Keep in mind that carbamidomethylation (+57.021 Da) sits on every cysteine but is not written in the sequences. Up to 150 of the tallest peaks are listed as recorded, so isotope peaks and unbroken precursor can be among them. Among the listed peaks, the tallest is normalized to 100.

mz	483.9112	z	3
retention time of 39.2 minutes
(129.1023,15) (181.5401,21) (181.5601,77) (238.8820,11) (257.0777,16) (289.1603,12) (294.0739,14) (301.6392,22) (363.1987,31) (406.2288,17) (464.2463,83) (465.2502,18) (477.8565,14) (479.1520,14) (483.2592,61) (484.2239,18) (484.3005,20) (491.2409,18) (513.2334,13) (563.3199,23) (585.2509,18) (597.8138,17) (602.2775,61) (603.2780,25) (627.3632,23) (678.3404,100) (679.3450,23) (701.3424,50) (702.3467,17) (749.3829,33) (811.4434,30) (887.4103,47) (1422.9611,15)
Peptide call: KEDTQVADVTTSR (very high, 99%)
Modified residues: none; Chemical formula: C58H100N18O25; Theoretical neutral mass: 1448.7107 Da; Explained intensity: 56%; Cleavages seen: 6 of 12; Taxon: Mus musculus; Precursor neutral mass: 1448.712 Da
Marked peaks: 678.3404: y6+, 464.2463: y4+, 602.2775: b5+, 701.3424: b6+, 887.4103: b8+, 749.3829: y7+, 363.1987: y3+, 603.2780: b5+ 13C, 563.3199: y5+, 679.3450: y6+ 13C, 301.6392: b5++, 465.2502: y4+ 13C, 585.2509: b5-NH3+, 702.3467: b6+ 13C

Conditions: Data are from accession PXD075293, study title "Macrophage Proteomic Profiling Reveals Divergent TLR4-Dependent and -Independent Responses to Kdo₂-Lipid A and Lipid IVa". Organism(s): Mus musculus. Recorded for this sample: strain: immortalized bone-marrow-derived macrophages (iBMDM); material: cells; genotype: AOAH knockout; treatment: Pam3CSK4 priming then transfected Kdo2-lipid A (double stimulation); time: 6 h priming then 24 h transfection. The digest was prepared with trypsin. Peptides were fragmented with HCD and the spectra were recorded on LTQ Orbitrap Elite.